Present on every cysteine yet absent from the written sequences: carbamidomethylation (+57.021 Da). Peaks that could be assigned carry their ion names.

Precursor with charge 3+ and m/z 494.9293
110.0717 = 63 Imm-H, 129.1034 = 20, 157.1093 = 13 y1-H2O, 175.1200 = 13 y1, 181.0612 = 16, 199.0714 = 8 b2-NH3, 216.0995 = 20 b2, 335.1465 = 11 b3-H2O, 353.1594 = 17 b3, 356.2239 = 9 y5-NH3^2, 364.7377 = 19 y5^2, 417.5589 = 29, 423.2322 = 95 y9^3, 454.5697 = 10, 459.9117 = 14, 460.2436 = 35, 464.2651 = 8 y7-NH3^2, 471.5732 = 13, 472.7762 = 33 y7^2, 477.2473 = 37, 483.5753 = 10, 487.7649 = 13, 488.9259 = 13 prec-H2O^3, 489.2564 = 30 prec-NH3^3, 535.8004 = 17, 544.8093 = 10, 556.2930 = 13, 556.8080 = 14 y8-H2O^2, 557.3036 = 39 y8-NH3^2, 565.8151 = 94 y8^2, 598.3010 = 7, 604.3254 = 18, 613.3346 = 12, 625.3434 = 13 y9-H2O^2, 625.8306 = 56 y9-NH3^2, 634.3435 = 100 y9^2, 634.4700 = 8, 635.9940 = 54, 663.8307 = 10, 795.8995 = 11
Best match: SQHWSEQRRIR (prob. 50%); or SQHWSEQRRLR (prob. 50%)

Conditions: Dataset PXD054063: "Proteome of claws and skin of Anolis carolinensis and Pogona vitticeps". Species in the dataset: Anolis carolinensis and Pogona vitticeps. Conditions of this sample: material: back skin. Cleavage enzyme: trypsin. Precursors were fragmented using HCD; instrument: Orbitrap Exploris 480.